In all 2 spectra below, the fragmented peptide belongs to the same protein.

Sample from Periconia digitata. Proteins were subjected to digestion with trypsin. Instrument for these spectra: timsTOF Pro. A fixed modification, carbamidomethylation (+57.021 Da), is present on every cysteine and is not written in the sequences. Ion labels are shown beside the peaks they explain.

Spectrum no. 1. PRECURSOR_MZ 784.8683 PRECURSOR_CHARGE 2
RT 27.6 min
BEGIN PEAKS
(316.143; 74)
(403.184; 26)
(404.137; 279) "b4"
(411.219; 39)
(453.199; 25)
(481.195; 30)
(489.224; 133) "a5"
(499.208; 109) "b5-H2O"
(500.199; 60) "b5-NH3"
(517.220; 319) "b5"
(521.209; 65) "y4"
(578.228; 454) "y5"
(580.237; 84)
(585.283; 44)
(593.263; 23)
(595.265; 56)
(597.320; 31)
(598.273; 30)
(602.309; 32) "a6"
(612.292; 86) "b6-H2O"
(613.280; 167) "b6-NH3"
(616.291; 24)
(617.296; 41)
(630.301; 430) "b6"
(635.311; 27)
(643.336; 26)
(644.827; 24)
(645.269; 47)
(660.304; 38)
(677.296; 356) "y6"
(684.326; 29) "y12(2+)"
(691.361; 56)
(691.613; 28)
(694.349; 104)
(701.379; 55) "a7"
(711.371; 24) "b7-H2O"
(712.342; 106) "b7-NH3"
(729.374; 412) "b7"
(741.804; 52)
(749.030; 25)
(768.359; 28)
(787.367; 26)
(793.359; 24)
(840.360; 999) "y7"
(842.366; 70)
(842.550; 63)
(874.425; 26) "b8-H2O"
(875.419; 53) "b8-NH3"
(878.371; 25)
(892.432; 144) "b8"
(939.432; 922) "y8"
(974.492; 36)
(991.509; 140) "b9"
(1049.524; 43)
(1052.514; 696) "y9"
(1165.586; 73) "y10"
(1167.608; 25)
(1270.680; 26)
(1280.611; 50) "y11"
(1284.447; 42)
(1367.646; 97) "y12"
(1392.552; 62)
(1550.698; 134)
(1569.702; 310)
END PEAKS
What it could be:
1. SNSDIIVYVGCGER: 99%

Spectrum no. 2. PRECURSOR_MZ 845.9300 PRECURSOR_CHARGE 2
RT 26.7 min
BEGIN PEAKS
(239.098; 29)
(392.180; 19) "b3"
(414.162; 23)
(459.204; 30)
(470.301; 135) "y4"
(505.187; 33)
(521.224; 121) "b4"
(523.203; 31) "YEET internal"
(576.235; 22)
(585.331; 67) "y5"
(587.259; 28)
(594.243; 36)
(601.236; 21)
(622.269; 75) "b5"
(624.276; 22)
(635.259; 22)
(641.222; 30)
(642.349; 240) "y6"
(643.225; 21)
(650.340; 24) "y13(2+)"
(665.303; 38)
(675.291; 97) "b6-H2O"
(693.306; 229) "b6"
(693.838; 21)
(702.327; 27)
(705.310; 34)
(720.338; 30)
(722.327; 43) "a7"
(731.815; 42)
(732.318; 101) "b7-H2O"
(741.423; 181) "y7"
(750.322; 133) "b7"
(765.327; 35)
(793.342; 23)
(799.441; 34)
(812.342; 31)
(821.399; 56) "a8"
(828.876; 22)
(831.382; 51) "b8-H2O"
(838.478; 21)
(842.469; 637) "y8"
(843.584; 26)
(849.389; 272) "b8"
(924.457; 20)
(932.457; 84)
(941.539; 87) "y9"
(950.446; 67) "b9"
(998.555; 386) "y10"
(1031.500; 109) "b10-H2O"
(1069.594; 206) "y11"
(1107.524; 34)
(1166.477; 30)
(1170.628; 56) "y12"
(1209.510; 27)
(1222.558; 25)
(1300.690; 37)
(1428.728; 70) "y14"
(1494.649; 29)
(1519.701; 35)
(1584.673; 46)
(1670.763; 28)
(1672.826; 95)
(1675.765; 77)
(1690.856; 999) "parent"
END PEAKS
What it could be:
1. VYEETAGVTVGDPVVR: 99%

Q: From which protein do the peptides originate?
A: V-type proton ATPase catalytic subunit A (PDIGIT_LOCUS2931, A0A9W4XRC1).

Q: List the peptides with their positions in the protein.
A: VYEETAGVTVGDPVVR (153-168), SNSDIIVYVGCGER (354-367).

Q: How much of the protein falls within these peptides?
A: Sequence coverage: 30/708 residues, 4%.